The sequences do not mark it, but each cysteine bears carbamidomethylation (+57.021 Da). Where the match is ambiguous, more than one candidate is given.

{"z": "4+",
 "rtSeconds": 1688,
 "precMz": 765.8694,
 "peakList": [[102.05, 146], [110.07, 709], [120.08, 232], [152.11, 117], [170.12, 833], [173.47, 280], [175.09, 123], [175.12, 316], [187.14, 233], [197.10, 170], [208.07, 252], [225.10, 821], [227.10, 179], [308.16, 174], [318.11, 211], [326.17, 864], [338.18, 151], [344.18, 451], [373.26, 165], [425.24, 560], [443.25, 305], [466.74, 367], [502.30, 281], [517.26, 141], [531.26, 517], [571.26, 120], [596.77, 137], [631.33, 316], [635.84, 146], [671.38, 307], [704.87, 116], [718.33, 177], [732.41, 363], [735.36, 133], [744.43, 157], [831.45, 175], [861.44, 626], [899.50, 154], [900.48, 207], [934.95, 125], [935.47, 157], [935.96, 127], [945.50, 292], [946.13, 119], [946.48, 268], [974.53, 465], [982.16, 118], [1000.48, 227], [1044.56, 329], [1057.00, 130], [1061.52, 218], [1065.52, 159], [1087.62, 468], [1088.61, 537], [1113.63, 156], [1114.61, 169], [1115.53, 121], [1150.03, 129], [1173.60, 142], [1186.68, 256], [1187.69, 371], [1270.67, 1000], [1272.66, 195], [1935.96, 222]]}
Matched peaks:
102.05	immonium E
110.07	immonium H
120.08	immonium F
175.12	y1
197.10	a2
225.10	b2
227.10	internal PE
308.16	internal PEV-18
326.17	internal PEV
338.18	b3
344.18	internal EK[hydroxyisobutyryl]
373.26	y3
466.74	b7^2
502.30	y4
531.26	b8^2
571.26	b5-18
596.77	b9^2
631.33	y5
635.84	y11^2
718.33	b6
744.43	y6
831.45	y7
861.44	y15^2
934.95	y16^2
945.50	y8
946.13	y23^3
1000.48	y17^2
1044.56	y9
1061.52	b8
1150.03	b19-18^2
1173.60	y10
1270.67	y11
Top hit: SHLNHEK[hydroxyisobutyryl]EMFAQDHPEVNSLEEVVR
Probability: 90%
Modified residues: hydroxyisobutyrylation on K7
Formula: C131H202N38O45S
Bond coverage: 17 of 24
Organism: Mus musculus
Order not shown by the fragments: S1-H2, N4-E6, A11-H14

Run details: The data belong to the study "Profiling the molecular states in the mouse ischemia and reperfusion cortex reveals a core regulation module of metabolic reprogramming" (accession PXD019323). The biological source of the sample is Mus musculus. The study examines how lactate accumulating during the ischemia stage of ischemic stroke affects brain injury through protein lysine lactylation. Label-free proteome and lactylproteome profiling compared mouse ischemic cortex from sham mice, mice after 6 h ischemia, and mice after 1.5 h ischemia plus 24 h reperfusion, with three replicates per group. The protein sample was treated with trypsin for digestion. Instrument = Q Exactive Plus; fragmentation = HCD.